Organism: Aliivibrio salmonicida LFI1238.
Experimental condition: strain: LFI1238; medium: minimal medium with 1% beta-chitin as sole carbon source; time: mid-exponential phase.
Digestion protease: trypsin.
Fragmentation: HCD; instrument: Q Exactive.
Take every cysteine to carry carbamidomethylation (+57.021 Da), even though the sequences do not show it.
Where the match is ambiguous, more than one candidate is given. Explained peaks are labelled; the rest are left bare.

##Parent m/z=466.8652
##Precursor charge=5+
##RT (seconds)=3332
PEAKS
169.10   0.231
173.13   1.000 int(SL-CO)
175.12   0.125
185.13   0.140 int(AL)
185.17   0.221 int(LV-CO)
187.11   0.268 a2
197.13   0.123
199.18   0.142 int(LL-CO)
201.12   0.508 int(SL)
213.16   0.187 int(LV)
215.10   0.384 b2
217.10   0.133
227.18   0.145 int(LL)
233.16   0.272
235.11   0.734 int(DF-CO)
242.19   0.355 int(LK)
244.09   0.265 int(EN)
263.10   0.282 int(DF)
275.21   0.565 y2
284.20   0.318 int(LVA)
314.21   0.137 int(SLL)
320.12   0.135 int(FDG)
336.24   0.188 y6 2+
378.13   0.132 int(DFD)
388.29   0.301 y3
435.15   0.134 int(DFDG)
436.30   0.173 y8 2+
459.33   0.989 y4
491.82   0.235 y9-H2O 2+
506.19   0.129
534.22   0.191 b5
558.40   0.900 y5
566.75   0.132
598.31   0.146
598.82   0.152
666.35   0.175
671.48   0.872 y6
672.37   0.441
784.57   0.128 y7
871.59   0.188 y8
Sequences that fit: {"VDFDGAQLKENLESLLVALKK": 0.90}
Mods: none | Mass error: +0.1 ppm | Source protein: Large ribosomal subunit protein uL1 (rplA, B6ENR6) | Location: 178-198 | Order not fixed by the main ion series: V1-D2, F3-G5, A6-E13